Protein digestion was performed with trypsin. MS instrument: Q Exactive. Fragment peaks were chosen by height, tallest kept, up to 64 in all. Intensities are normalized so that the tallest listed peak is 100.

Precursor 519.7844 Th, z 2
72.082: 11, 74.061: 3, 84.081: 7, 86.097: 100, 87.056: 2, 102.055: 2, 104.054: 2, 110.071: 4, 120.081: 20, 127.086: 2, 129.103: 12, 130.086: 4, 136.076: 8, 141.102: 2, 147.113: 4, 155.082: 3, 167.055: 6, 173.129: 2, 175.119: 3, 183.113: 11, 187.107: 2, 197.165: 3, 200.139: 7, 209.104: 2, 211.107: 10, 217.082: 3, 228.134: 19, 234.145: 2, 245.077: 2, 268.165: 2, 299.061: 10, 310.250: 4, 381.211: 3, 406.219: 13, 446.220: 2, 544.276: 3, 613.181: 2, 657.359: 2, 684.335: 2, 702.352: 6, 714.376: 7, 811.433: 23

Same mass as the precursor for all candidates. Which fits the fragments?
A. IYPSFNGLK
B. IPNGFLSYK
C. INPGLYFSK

INPGLYFSK, candidate C. Tally of matched b and y ions: 1 for A, 3 for B and 9 for C.

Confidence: 0.99
Annotated peaks: 86.097 (Imm-L/I); 811.433 (y7); 120.081 (Imm-F); 228.134 (b2); 406.219 (y7++); 129.103 (y1-H2O); 211.107 (b2-NH3); 136.076 (Imm-Y); 84.081 (Imm-K-NH3); 200.139 (a2); 714.376 (y6); 147.113 (y1); 130.086 (y1-NH3); 155.082 (PG internal); 381.211 (y3); 544.276 (y4); 87.056 (Imm-N); 657.359 (y5); 268.165 (PGL internal); 127.086 (PG-CO internal); 234.145 (y2)